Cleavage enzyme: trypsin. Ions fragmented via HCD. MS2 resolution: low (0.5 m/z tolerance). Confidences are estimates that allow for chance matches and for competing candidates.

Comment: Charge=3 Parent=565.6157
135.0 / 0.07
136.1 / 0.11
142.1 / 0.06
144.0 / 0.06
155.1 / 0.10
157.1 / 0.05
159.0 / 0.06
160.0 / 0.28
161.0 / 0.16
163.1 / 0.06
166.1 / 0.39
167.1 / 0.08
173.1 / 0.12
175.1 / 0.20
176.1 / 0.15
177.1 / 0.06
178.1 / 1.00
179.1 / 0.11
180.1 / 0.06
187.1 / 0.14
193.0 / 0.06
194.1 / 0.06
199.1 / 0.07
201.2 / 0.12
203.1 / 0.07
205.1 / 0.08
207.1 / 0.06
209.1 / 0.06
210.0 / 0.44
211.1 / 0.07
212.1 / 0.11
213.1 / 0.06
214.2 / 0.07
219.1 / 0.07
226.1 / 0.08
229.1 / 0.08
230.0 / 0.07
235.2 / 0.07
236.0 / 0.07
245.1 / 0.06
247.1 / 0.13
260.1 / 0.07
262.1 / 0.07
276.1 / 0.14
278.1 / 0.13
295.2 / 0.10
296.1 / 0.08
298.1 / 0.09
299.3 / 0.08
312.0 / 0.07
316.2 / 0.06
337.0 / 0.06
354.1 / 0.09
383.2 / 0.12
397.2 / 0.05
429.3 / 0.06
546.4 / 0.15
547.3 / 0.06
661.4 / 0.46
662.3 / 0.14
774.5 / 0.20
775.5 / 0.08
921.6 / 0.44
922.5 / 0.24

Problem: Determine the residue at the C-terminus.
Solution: Arginine (R).

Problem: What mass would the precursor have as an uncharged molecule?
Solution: Multiplying (m/z − 1.00728) by 3 gives a neutral mass of 1693.825 Da.

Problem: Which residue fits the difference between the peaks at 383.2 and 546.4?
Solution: Here the gap is 163.2, a match for tyrosine (Y) with its residue mass of 163.1.

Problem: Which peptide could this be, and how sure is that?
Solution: VM(ox)VNNSIFLDYAHR
Confidence: 0.99

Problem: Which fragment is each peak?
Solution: 175.1 y1; 383.2 y3; 546.4 y4; 247.1 b2; 295.2 y2-NH3; 229.1 b2-H2O; 661.4 y5 or b6; 774.5 y6 or b7; 921.6 y7 or b8; 136.1 Y immonium; 547.3 y4+i

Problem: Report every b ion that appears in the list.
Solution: b2.

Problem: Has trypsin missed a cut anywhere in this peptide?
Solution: No missed cleavages.

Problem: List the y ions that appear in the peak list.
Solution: y1, y3 and y4.

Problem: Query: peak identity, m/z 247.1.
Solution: The signal at m/z 247.1 corresponds to b2, namely the first 2 residues (VM), charge 1+.